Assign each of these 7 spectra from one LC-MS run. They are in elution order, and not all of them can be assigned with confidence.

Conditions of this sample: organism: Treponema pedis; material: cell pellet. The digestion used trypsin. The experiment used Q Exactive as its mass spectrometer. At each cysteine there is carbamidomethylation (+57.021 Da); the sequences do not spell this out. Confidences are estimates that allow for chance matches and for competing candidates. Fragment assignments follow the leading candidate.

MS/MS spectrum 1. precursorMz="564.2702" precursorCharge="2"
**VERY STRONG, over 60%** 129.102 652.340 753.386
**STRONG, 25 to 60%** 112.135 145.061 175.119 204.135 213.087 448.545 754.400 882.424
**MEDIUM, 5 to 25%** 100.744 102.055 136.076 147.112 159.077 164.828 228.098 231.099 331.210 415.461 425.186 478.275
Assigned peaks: none
Shortlist: not identified

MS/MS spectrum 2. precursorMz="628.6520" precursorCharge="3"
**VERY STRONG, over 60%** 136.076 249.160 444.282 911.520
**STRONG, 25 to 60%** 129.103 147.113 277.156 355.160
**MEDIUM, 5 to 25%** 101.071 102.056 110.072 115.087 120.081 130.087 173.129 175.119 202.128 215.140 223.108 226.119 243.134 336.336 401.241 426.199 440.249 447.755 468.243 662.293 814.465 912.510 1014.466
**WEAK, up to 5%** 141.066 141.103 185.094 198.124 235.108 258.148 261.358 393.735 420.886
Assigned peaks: none
Shortlist: not identified

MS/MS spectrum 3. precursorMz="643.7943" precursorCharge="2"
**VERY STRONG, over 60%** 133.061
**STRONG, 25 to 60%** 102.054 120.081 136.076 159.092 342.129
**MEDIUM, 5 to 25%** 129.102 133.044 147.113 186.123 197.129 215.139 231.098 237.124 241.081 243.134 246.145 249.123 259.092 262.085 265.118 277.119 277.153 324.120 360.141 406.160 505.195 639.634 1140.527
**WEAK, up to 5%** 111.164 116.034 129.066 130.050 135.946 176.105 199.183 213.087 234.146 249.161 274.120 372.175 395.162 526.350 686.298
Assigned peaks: y1 +N at 133.06, y2 +I at 246.15, b2 +EE at 259.09, b3 +T at 360.14, y1-NH3 at 116.03, y9-NH3 at 1140.53, b2-H2O at 241.08, b3-H2O at 342.13, b4-H2O at 505.20, a1 at 102.05, a2 at 231.10, int(EI-CO) at 215.14, int(TY-CO) at 237.12, int(EI) at 243.13, int(FE-CO) at 249.12, int(YI-CO) at 249.16, int(TY) at 265.12, int(FE) at 277.12, int(YI) at 277.15, int(EEI) at 372.18, int(FEE) at 406.16, imm F at 120.08, imm Y at 136.08
Shortlist: {"EETYIFEEIN": 0.60, "none of these": 0.40}

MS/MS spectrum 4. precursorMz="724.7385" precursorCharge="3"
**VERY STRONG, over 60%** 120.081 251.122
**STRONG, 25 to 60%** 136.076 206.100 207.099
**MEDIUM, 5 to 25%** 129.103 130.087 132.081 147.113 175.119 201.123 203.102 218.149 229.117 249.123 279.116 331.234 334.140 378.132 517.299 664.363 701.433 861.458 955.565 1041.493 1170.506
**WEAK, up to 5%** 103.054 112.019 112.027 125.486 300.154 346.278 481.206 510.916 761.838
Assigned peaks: none
Shortlist: no confident match

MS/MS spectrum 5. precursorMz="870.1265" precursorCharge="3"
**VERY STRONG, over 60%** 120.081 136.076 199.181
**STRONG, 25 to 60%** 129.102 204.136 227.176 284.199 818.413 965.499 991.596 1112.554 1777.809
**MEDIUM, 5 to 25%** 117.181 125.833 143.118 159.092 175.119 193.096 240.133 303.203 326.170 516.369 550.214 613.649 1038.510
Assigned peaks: y2 +GK at 204.14, y3 +V at 303.20, y8 at 818.41, y9 +F at 965.50, y10 +F at 1112.55, b2 +LL at 227.18, b3 +G at 284.20, y1-H2O at 129.10, a2 at 199.18, int(PDL) at 326.17, imm F at 120.08, imm Y at 136.08
Shortlist: {"LLGIEKPDLPEGYAFFSAEDIVGK": 0.90}
PTMs: none
Formula: C122H186N26O37
Precursor mass error: +4.0 ppm
Matched intensity: 72%
Backbone bonds with an ion: 7 of 23
Order not fixed by the main ion series: I4-A14, S17-I21, G23-K24

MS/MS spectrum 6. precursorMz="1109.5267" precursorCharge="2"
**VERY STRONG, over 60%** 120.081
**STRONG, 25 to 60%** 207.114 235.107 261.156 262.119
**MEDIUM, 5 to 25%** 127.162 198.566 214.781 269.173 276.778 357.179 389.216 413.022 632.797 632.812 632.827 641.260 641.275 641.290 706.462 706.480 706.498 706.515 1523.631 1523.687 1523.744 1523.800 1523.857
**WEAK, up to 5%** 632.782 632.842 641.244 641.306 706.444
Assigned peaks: y2 +NK at 261.16, y3 +Q at 389.22, y10(2+) at 641.31, b2 +SF at 235.11, y10-NH3(2+) at 632.80, a2 at 207.11, int(FN) at 262.12, int(GLAD) at 357.18, imm F at 120.08
Shortlist: {"SFNFEAGLADTVDWYLQNK": 0.45, "none of these": 0.55}

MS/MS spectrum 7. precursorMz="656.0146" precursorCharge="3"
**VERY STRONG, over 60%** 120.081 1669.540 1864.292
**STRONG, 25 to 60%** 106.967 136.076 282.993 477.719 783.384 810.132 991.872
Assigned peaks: none
Shortlist: no reliable match